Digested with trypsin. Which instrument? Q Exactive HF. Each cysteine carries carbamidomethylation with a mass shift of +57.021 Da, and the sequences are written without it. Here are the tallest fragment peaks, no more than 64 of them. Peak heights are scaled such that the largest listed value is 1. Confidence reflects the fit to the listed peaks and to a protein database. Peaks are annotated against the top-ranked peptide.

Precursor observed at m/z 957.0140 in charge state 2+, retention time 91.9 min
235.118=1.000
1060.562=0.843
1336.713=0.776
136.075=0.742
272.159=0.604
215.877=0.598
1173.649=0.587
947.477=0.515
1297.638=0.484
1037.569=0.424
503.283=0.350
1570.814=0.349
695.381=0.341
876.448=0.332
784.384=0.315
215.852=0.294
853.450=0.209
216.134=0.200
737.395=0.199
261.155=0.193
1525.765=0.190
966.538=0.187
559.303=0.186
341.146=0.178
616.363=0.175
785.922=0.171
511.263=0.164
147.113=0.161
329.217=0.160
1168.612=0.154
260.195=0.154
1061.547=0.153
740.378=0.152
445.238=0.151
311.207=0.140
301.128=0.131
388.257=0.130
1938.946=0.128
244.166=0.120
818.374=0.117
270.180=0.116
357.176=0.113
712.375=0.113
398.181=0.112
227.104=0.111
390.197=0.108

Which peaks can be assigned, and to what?
* 235.118 = PH internal
* 1060.562 = y9
* 1336.713 = y11
* 136.075 = Imm-Y
* 272.159 = b3
* 1173.649 = y10
* 947.477 = y8
* 1297.638 = b12
* 1037.569 = b10
* 503.283 = y4
* 1570.814 = y13
* 695.381 = PHYILA internal
* 876.448 = y7
* 853.450 = b8
* 737.395 = y12^2+
* 1525.765 = b14
* 966.538 = b9
* 559.303 = b6-H2O
* 616.363 = y5
* 785.922 = y13^2+
* 511.263 = PHYI internal
* 147.113 = y1
* 1168.612 = b11
* 260.195 = y2
* 740.378 = b7
* 301.128 = HY internal
* 388.257 = y3
* 244.166 = a3
* 357.176 = LDQ internal
* 712.375 = a7
* 398.181 = PHY internal

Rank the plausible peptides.
- TGIAPHYILAMELDQLK	0.99

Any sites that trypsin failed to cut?
No site was missed.